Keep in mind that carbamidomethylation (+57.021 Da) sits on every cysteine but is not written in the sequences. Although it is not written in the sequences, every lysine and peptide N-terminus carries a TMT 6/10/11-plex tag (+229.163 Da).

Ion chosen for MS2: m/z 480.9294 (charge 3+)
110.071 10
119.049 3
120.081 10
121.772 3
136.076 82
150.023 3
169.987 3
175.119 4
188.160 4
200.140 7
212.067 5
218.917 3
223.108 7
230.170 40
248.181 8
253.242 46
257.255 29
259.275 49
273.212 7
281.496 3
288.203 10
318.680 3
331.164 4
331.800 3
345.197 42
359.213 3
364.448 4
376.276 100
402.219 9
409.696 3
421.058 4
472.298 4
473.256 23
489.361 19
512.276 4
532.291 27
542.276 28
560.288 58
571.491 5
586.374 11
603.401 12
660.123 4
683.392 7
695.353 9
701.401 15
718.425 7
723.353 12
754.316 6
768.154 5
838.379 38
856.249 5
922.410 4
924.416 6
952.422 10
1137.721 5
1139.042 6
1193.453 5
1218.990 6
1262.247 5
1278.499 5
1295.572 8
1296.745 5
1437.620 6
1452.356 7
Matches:
1. N(deam)GASYDNIK, probability 99%
Modifications: deamidation on N1
Elemental formula: C57[13C]8H103N13[15N]2O21
Monoisotopic mass: 1439.7662 Da
Share of listed intensity explained: 61%
Observed mass: 1439.766 Da
Order not fixed by the main ion series: none
Peaks accounted for:
376.276: y1
489.361: y2
603.401: y3
718.425: y4
345.197: b1
402.219: b2
473.256: b3
560.288: b4
723.353: b5
838.379: b6
952.422: b7
586.374: y3-NH3
701.401: y4-NH3
542.276: b4-H2O
532.291: a4
695.353: a5
136.076: Y immonium
230.170: intact tag

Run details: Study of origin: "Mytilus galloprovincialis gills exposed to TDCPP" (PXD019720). The biological source of the sample is Mytilus galloprovincialis. The sample: run type: fraction series; material: gills; mixed conditions: control, solvent control (acetone) and TDCPP 10 µg/L at 7 and 28 days; extract: high pH reversed-phase peptide fraction; fraction: fraction 2. Proteolysis: trypsin. Mass spectrometer used: LTQ Orbitrap Elite.